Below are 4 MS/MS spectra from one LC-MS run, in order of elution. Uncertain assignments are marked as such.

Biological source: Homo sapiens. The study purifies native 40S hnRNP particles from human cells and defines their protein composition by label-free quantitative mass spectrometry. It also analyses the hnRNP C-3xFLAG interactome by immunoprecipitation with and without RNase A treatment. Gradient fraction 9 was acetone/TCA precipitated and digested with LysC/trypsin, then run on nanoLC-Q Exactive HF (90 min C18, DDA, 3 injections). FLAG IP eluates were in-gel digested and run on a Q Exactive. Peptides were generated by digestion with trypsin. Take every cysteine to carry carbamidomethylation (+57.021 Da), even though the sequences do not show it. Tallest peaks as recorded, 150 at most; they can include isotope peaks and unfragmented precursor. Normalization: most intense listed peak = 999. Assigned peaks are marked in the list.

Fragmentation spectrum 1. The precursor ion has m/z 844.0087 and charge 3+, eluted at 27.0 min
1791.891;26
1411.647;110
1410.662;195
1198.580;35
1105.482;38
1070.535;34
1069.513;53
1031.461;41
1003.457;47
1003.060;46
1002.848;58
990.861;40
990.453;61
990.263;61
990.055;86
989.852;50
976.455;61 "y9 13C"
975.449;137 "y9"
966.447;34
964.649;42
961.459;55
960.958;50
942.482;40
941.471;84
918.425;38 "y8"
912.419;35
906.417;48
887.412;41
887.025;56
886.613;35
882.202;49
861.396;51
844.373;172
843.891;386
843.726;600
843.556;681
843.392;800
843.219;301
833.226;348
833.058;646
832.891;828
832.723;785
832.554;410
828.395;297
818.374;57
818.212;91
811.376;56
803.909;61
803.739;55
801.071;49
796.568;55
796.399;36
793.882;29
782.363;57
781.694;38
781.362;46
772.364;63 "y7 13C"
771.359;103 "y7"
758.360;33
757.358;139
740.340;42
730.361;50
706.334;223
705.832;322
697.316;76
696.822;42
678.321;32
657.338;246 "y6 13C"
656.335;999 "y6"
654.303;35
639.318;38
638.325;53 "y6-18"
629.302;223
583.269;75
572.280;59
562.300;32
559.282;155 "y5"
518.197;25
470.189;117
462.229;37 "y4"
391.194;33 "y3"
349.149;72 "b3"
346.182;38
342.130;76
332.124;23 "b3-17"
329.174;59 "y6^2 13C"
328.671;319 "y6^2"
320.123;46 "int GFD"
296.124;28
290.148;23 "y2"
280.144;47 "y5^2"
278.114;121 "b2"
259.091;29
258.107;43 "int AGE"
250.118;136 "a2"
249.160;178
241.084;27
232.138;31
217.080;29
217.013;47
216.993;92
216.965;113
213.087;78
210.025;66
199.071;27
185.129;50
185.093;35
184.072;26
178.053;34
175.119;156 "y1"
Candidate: NYAGEEEEEGSGSSEGFDPPATDR (confidence 0.90)

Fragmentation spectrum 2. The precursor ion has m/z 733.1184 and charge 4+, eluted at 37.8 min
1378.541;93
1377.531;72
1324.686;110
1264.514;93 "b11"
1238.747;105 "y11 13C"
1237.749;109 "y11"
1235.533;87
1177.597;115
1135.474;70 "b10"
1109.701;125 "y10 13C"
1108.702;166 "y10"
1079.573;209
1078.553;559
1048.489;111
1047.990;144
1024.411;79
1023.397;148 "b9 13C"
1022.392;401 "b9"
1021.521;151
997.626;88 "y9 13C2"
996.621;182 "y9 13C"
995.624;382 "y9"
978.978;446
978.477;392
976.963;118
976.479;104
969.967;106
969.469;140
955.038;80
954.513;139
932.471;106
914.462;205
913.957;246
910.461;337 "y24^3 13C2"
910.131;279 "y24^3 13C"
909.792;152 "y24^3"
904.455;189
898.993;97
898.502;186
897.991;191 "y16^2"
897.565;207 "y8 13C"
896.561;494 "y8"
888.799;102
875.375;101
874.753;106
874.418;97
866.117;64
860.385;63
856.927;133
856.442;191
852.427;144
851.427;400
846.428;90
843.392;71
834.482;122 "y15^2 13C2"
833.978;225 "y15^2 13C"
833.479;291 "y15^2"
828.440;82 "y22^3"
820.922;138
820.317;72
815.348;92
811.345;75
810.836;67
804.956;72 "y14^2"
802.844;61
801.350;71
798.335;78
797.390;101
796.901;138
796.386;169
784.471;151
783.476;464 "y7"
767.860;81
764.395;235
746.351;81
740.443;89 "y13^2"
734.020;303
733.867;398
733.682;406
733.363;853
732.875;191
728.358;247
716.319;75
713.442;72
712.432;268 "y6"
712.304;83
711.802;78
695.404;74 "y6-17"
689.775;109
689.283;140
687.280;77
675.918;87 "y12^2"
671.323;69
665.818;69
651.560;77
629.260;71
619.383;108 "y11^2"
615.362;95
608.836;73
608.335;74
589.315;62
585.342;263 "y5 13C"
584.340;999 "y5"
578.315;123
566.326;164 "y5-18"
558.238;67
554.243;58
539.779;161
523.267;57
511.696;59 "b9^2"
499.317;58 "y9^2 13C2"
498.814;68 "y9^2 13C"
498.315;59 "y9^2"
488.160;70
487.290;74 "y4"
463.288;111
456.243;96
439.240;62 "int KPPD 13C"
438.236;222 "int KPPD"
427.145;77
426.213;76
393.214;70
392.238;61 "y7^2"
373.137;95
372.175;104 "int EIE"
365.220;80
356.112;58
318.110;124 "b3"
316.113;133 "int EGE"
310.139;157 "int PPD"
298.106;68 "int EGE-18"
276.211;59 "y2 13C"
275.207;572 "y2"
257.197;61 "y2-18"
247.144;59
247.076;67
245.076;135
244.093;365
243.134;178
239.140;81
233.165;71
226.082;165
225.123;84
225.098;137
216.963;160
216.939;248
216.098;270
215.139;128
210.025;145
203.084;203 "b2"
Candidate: AMDEM(+15.99)NGKEIEGEEIEIVLAKPPDKK (confidence 0.99)

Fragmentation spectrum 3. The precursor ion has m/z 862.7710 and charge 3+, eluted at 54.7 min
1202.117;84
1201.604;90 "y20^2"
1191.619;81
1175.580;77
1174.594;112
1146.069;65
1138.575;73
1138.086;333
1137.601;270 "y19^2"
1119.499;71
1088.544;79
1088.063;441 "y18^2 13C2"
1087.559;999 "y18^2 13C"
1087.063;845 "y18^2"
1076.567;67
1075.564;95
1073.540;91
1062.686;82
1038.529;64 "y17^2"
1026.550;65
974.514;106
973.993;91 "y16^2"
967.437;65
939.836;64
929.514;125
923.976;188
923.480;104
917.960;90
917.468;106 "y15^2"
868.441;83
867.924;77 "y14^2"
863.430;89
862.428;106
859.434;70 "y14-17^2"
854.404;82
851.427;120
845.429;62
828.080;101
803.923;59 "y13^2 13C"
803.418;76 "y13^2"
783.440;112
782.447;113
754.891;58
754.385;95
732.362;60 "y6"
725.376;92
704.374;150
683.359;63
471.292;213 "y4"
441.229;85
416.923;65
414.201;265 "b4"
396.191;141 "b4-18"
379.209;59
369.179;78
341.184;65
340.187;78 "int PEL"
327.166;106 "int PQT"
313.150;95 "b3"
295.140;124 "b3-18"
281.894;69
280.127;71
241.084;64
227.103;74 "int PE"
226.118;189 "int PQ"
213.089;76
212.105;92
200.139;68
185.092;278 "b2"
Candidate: SPQTPELVEALAFREWTCPNLK (confidence 0.90)

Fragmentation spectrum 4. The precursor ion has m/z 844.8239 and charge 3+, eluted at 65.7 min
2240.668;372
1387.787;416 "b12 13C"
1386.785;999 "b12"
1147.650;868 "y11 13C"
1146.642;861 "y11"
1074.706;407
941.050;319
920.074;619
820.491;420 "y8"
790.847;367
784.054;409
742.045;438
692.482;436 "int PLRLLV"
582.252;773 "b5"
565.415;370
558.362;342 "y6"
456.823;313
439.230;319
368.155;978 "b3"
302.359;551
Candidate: (-17.03)-QQQVDIPLRLLVPTQYVGAIIGK (confidence 0.60)